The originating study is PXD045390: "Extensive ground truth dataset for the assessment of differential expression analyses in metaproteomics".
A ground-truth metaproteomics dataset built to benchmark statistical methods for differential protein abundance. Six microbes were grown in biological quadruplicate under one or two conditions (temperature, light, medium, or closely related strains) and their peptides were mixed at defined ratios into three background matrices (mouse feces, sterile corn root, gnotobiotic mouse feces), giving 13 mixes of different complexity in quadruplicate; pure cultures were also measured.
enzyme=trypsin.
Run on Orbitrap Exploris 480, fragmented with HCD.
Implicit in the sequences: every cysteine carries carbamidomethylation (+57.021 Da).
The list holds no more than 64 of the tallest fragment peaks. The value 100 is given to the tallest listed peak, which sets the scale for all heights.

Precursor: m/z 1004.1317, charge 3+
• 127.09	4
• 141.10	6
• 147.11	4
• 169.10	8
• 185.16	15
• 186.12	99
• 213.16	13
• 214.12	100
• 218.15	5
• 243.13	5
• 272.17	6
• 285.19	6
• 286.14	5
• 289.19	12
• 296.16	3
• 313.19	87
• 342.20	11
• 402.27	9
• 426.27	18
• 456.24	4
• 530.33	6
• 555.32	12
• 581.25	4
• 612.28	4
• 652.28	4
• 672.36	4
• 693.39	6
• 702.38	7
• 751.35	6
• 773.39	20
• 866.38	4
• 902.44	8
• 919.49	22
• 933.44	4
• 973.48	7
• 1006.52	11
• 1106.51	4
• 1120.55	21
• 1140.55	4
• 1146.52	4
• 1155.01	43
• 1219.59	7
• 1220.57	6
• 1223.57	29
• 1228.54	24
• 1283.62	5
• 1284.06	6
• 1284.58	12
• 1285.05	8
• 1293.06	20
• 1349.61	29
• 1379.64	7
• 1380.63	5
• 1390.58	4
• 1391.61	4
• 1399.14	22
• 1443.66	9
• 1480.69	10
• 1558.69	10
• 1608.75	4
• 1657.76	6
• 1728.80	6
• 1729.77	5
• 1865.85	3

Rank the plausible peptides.
NVVIEFPSMQHAVDCYNSPEYQIAAK (confidence 0.90)

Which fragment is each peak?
{"b(2)": 214.12, "a(2)": 186.12, "b(3)": 313.19, "y(20)^2": 1155.01, "y(23)^2": 1349.61, "y(21)^2": 1228.54, "y(8)": 919.49, "y(24)^2": 1399.14, "y(10)": 1120.55, "y(22)^2": 1293.06, "b(4)": 426.27, "int VI-CO": 185.16, "int VI": 213.16, "y(3)": 289.19, "b(5)": 555.32, "int VIE": 342.20, "y(9)": 1006.52, "y(13)": 1558.69, "y(4)": 402.27, "y(12)": 1443.66, "b(6)": 702.38, "y(15)": 1728.80, "y(22)-H2O^2": 1284.06, "y(14)": 1657.76, "a(3)": 285.19, "y(6)": 693.39, "y(5)": 530.33, "int IE": 243.13, "y(2)": 218.15, "int AVD": 286.14, "y(11)": 1283.62, "y(16)^2": 933.44, "y(20)-NH3^2": 1146.52, "int PSMQH": 581.25, "y(19)^2": 1106.51, "y(1)": 147.11, "y(16)": 1865.85, "b(3)-NH3": 296.16}